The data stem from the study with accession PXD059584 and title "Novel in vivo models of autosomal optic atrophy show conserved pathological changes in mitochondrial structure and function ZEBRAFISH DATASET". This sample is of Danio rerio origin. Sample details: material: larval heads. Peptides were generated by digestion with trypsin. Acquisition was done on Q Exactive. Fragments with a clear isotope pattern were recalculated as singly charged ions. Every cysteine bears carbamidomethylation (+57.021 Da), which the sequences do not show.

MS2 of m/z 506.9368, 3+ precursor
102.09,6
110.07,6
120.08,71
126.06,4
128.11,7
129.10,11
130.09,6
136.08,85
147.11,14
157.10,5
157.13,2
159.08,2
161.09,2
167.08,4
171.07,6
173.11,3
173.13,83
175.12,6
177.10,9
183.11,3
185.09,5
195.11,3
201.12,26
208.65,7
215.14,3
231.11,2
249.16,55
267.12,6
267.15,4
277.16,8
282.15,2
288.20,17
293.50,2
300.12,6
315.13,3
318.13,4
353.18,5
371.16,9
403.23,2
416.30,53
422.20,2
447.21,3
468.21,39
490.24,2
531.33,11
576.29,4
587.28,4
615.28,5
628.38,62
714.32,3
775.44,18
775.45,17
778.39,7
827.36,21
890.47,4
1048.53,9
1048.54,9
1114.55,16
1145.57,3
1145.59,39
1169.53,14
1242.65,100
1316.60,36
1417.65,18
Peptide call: LYPPSADFPDLRK (0.99)
Modifications: none
Elemental formula: C71H107N17O20
Precursor error: +0.5 ppm
Matched intensity: 63%
Cleavages seen: 9 of 12
Observed mass: 1517.789 Da
Identified fragments:
1242.65 → y11
136.08 → immonium Y
120.08 → immonium F
628.38 → y5
249.16 → a2
416.30 → y3
468.21 → int PPSAD
1145.59 → y10
775.45 → y6
147.11 → y1
531.33 → y4
129.10 → y1-H2O
1048.54 → y9
371.16 → int PSAD
277.16 → b2
208.65 → y3²⁺
130.09 → y1-NH3
185.09 → int PS
615.28 → int PPSADF
353.18 → int PPSA
157.10 → int PS-CO
890.47 → y7
167.08 → int PS-H2O
195.11 → int PP
159.08 → int SA